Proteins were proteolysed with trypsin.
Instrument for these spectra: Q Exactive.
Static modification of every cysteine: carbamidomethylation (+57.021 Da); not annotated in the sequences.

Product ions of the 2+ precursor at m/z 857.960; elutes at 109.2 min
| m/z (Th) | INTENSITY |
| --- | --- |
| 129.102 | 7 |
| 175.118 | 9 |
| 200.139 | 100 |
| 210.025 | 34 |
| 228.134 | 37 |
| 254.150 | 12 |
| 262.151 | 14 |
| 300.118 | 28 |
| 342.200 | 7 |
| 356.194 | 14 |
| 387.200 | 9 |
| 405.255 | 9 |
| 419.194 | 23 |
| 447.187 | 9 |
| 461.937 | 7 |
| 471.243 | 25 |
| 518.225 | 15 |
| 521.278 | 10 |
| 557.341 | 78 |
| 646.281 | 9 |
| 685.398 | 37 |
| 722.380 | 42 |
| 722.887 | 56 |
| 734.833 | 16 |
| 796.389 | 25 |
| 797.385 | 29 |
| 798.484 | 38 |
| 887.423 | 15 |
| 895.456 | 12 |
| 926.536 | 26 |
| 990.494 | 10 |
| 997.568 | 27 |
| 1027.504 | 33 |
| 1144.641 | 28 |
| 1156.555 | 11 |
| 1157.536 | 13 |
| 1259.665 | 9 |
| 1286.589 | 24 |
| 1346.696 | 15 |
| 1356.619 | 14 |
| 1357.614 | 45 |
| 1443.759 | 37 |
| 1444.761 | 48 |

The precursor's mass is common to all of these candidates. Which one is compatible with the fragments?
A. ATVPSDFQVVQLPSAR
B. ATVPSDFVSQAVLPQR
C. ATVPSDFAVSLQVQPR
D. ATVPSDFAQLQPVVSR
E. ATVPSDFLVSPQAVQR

Candidate D: ATVPSDFAQLQPVVSR.

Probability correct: 99%
Peak labels:
- y1, 175.118
- y2, 262.151
- y5, 557.341
- y6, 685.398
- y7, 798.484
- y8, 926.536
- y9, 997.568
- y10, 1144.641
- y11, 1259.665
- y12, 1346.696
- y13, 1443.759
- y13++, 722.380
- b3-H2O, 254.150
- int PSD, 300.118
- int PSDF, 447.187
- int PSDFA, 518.225
- int PSDFAQ, 646.281
- y13++ iso1, 722.887
- y13 iso1, 1444.761